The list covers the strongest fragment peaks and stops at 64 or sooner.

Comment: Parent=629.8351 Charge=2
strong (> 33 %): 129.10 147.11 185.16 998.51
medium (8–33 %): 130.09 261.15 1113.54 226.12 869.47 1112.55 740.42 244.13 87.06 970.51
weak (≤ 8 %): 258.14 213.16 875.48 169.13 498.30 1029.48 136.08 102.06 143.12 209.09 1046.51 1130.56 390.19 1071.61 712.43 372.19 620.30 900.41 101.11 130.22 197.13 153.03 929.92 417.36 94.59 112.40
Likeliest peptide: LVERLEEENK [0.99]
Modifications: none
Formula: C53H91N15O20
Calculated monoisotopic mass: 1257.6565 Da
Mass error: -0.7 ppm
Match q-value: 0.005
Taxon: Helicobacter pylori
Observed mass: 1257.656 Da
Cleavage: one end was not made by the enzyme
Interpreted peaks: 147.11 y1, 261.15 y2, 390.19 y3, 1046.51 y8, 213.16 b2, 498.30 b4, 740.42 b6, 869.47 b7, 998.51 b8, 1112.55 b9, 129.10 y1-18, 130.09 y1-17, 244.13 y2-17, 372.19 y3-18, 1029.48 y8-17, 185.16 a2, 712.43 a6, 970.51 a8, 87.06 imm(N), 101.11 imm(K), 102.06 imm(E)

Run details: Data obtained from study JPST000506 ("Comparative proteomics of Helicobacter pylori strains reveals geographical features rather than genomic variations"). Experimental condition: organism: Helicobacter pylori. Digestion was done with trypsin.